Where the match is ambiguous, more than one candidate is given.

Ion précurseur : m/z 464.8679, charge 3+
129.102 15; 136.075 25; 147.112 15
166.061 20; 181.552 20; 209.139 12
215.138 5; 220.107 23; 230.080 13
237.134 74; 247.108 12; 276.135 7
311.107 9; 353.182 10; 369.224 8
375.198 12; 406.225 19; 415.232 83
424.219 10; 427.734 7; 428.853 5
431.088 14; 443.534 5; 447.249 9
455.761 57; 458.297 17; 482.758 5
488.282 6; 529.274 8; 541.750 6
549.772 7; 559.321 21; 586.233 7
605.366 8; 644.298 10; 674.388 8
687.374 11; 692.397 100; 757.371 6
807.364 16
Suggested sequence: YM[+15.9949]FQYDSTHGK - 80%
Peak annotations: {"136.075": "Y immonium", "807.364": "y7", "147.112": "y1", "129.102": "y1-H2O", "247.108": "b2-CH4SO", "644.298": "y6", "311.107": "b2", "529.274": "y5", "586.233": "b4", "541.750": "y9 2+", "443.534": "precursor-CH4SO 3+"}

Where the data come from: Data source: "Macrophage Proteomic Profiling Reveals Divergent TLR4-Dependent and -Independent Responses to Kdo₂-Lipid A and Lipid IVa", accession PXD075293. The sample was obtained from Mus musculus. Enzyme: trypsin. Run on LTQ Orbitrap Elite, fragmented with HCD.